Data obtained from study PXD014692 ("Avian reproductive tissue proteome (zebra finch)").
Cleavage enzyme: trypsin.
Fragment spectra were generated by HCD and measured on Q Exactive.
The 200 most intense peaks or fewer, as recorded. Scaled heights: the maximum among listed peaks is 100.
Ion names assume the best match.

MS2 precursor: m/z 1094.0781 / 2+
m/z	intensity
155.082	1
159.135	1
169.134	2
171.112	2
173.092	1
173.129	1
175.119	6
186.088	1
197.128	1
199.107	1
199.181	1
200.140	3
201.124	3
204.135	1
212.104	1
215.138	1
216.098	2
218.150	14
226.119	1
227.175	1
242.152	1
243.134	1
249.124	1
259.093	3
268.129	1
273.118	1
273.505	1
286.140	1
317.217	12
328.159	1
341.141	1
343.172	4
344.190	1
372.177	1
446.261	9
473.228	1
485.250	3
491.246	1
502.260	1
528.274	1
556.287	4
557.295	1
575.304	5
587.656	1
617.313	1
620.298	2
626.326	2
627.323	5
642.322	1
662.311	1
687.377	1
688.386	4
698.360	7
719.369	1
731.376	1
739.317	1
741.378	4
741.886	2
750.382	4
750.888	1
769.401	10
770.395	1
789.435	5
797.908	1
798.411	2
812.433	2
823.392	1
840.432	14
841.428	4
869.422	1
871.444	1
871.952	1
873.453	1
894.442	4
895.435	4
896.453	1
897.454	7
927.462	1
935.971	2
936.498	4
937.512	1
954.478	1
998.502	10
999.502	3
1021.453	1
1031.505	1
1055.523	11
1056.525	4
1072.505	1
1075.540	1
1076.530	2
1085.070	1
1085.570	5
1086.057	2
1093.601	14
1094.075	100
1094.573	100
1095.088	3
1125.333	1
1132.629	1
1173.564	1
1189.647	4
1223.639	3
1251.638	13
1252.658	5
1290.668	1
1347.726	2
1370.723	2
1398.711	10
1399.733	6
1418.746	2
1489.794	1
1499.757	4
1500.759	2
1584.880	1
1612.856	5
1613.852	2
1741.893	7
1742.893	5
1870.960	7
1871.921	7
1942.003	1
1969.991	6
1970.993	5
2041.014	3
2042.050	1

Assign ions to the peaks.
y2 at 218.150 | y3 at 317.217 | y4 at 446.261 | y5 at 575.304 | y6 at 688.386 | y7 at 789.435 | y8 at 936.498 | y10 at 1132.629 | y11 at 1189.647 | y12 at 1290.668 | y13 at 1347.726 | y14 at 1418.746 | y15 at 1489.794 | b3 at 343.172 | b5 at 485.250 | b6 at 556.287 | b7 at 627.323 | b8 at 698.360 | b9 at 769.401 | b10 at 840.432 | b11 at 897.454 | b12 at 998.502 | b13 at 1055.523 | b13^2 at 528.274 | b15 at 1251.638 | b15^2 at 626.326 | b16 at 1398.711 | b17 at 1499.757 | b17^2 at 750.382 | b18 at 1612.856 | b19 at 1741.893 | b19^2 at 871.444 | b20 at 1870.960 | b20^2 at 935.971 | b21 at 1969.991 | b22 at 2041.014 | y2-18 at 200.140 | y2-17 at 201.124 | b10-17 at 823.392 | b12-17^2 at 491.246 | b15-18^2 at 617.313 | b17-18^2 at 741.378 | b18-18^2 at 797.908 | b18-17^2 at 798.411 | b20-17^2 at 927.462 | a10 at 812.433 | a16 at 1370.723 | a21 at 1942.003 | parent-18^2 at 1085.070 | parent-17^2 at 1085.570 | parent^2 at 1094.075 | int(GP) at 155.082 | int(PV-28) at 169.134 | int(VA) at 171.112 | int(PV) at 197.128 | int(TL) at 215.138 | int(GTG) at 216.098 | int(LE) at 243.134 | int(FT) at 249.124 | int(EE) at 259.093 | int(LEE) at 372.177 | int(TLEE) at 473.228 | b6 13C at 557.295 | b17-18^2 13C at 741.886 | b17^2 13C at 750.888 | b10 13C at 841.428 | b19^2 13C at 871.952 | b12 13C at 999.502 | b13 13C at 1056.525 | parent^2 13C at 1094.573 | b17 13C at 1500.759 | b18 13C at 1613.852 | b19 13C at 1742.893 | b21 13C at 1970.993

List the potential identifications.
RGEAAAAAAAGTGPVFTLEEVAK - secure

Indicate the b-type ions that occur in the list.
b3, b5, b6, b7, b8, b9, b10, b11, b12, b13, b15, b16, b17, b18, b19, b20, b21 and b22.